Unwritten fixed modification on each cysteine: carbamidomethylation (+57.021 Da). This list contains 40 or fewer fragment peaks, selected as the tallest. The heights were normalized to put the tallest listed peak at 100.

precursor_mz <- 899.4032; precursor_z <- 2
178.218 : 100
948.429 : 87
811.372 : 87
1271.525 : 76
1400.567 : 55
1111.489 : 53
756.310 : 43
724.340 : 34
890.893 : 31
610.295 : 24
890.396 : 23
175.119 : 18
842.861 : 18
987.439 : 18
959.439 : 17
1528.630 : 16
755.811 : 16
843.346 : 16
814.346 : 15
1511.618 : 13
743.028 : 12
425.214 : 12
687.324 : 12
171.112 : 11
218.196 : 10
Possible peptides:
#1 LGVQECYHSNGQSYR (confident)
Elemental formula: C75H112N24O26S
Theoretical neutral mass: 1796.7900 Da
Error: +1.0 ppm
Cleavages seen: 12 of 14
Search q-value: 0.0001
Measured neutral mass: 1796.792 Da
Peak identities: y1+ = 175.119, y3+ = 425.214, y5+ = 610.295, y6+ = 724.340, y7+ = 811.372, y8+ = 948.429, y9+ = 1111.489, y10+ = 1271.525, y11+ = 1400.567, y12+ = 1528.630, y13++ = 814.346, y14++ = 842.861, b2+ = 171.112, b6+ = 687.324, b8+ = 987.439, y12-NH3+ = 1511.618, y12-H2O++ = 755.811, y12-NH3++ = 756.310, a8+ = 959.439, prec-H2O++ = 890.396, prec-NH3++ = 890.893

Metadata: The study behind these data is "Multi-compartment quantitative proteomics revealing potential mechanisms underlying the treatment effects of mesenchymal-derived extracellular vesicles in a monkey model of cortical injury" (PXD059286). Organism of origin: Macaca mulatta. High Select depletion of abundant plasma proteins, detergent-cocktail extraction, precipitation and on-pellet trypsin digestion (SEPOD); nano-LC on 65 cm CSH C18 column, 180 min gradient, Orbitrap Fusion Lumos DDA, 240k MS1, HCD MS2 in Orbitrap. Sample details: material: depleted plasma; health: cortical injury of primary motor cortex; time: 14 days after injury (before second infusion). Digestion: trypsin. The instrument in this experiment was Orbitrap Fusion Lumos; ions were fragmented by HCD.